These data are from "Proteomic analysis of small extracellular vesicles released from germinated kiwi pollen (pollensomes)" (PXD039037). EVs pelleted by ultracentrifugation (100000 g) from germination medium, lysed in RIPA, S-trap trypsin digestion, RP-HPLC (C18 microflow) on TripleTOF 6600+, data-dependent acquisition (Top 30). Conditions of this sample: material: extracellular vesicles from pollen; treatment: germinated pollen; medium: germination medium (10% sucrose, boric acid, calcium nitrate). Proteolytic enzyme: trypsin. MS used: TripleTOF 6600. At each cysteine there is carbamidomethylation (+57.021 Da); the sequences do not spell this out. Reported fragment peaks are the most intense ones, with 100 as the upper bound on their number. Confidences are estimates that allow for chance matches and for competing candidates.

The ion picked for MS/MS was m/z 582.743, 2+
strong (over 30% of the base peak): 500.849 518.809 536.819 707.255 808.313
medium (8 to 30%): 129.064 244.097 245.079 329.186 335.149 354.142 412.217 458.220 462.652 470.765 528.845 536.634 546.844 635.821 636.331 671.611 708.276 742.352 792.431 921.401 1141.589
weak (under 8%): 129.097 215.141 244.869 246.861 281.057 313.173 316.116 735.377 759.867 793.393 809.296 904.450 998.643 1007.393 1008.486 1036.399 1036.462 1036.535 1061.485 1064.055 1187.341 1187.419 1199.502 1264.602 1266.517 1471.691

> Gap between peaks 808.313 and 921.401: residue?
For a gap of 113.088, the match is leucine or isoleucine (L/I), with residue mass 113.084.

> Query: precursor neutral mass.
Applying (m/z − 1.00728) × 2 yields 1163.471 Da.

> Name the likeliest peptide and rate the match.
{"GADITPCDCR": 0.99}

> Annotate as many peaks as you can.
707.255 y5, 808.313 y6, 458.220 b5, 244.097 b3, 335.149 y2, 129.064 b2, 921.401 y7, 1036.399 y8

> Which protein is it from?
Cellulose synthase-like protein (CEY00_Acc10883, A0A2R6R752), residues 149 to 158; number of other genes with the same peptide: 1.